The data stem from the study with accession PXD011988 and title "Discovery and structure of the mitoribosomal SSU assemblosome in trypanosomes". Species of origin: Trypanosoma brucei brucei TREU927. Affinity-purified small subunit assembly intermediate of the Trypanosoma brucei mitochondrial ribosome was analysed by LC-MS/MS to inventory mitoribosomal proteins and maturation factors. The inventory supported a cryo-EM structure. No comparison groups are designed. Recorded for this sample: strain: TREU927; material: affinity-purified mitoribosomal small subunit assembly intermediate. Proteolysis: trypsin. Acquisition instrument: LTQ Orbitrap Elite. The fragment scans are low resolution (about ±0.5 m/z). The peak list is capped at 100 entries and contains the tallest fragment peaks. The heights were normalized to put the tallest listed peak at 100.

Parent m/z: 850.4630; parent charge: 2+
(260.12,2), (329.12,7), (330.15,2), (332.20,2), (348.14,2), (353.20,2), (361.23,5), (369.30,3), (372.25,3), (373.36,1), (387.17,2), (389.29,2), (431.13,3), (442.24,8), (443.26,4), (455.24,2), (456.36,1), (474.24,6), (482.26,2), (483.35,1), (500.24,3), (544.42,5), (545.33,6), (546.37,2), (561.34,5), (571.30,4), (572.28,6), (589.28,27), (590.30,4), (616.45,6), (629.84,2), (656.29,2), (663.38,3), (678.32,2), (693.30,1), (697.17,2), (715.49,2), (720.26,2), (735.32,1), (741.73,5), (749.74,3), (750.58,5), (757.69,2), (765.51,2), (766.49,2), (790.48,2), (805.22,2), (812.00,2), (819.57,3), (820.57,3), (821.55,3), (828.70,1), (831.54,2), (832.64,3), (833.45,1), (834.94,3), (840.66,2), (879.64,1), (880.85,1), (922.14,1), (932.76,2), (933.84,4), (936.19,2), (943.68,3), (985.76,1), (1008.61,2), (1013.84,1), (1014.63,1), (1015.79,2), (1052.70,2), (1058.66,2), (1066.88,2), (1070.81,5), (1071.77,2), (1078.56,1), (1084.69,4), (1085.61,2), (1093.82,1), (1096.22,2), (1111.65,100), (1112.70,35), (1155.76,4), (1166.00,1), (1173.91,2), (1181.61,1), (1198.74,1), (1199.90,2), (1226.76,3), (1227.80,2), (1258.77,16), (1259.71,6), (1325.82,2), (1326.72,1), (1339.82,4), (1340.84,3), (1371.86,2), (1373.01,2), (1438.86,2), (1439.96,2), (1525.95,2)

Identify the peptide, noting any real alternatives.
1. AEQLFPADLVAALWR	99%

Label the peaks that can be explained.
1111.65 y10+ | 1112.70 y10+ M+1 | 589.28 b5+ | 1258.77 y11+ | 442.24 b4+ | 329.12 b3+ | 572.28 b5-NH3+ | 545.33 y4+ | 1259.71 y11+ M+1 | 616.45 y5+ | 474.24 y3+ | 561.34 a5+ | 361.23 y2+ | 750.58 y13++ | 590.30 b5+ M+1 | 1339.82 b13+ | 571.30 b5-H2O+ | 1084.69 b10+ | 1155.76 b11+ | 1340.84 b13+ M+1 | 1226.76 b12+ | 943.68 y8+ | 715.49 y6+ | 1371.86 y12+ | 1085.61 b10+ M+1 | 1525.95 b14+ | 1227.80 b12+ M+1 | 1373.01 y12+ M+1 | 546.37 y4+ M+1

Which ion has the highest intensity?
The peak at m/z 1111.65 is assigned to y10+, which represents the last 10 residues (PADLVAALWR), charge 1+.

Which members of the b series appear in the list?
b3, b4, b5, b10, b11, b12, b13 and b14.

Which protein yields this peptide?
Uncharacterized protein (Tb09.160.3220, Q38F80), residues 257 to 271.